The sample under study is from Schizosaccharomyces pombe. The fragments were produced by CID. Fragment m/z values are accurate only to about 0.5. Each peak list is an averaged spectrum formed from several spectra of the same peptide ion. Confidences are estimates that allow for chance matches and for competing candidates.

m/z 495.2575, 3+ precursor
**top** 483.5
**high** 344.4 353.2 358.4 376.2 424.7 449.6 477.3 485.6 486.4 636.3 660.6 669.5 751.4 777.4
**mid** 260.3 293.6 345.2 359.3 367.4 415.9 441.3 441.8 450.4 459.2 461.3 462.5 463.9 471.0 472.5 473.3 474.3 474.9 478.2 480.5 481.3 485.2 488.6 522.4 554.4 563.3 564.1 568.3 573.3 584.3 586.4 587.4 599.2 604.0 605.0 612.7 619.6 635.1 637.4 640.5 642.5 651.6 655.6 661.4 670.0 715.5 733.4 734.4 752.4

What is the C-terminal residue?
Lysine, written K.

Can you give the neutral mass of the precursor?
That works out to 1482.751 Da: (m/z − 1.00728) × 3.

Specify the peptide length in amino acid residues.
It contains 12 residues.

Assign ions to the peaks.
{"260.3": "y2", "358.4": "b6-H2O++", "367.4": "b6++ or y6-H2O++", "376.2": "y6++", "424.7": "b7++", "485.2": "b4", "522.4": "y4", "563.3": "b9++", "568.3": "b5-H2O", "586.4": "b5", "587.4": "b5 isotope", "636.3": "y5", "637.4": "y5 isotope", "660.6": "b11-H2O++ or y11++", "669.5": "b11++", "733.4": "b6", "734.4": "b6 isotope", "751.4": "y6", "752.4": "y6 isotope"}

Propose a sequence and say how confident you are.
YHLATFDNYVLK (99%)